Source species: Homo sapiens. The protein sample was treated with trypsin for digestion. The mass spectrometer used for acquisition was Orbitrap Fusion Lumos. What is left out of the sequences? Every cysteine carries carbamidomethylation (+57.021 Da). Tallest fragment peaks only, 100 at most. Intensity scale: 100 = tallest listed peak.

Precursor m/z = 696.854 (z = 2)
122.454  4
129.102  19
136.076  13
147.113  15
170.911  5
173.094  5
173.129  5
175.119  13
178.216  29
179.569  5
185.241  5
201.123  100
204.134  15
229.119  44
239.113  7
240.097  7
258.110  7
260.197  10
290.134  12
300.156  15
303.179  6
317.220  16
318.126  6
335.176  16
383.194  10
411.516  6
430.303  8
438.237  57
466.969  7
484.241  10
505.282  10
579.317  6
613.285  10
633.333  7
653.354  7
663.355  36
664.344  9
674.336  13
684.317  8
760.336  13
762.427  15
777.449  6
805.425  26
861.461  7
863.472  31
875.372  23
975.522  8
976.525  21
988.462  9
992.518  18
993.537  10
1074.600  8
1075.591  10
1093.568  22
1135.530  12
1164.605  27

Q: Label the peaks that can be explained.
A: y1 (147.113), y2 (204.134), y3 (335.176), y5 (505.282), y7 (663.355), y8 (762.427), y9 (863.472), y10 (992.518), y11 (1093.568), y12 (1164.605), b2 (229.119), b3 (300.156), y1-H2O (129.102), b4-H2O (383.194), b6-H2O (613.285), a2 (201.123), int AT (173.094)

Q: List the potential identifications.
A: DIATETVGTGIMGK
ID confidence: 0.99

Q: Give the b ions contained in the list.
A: b2 and b3.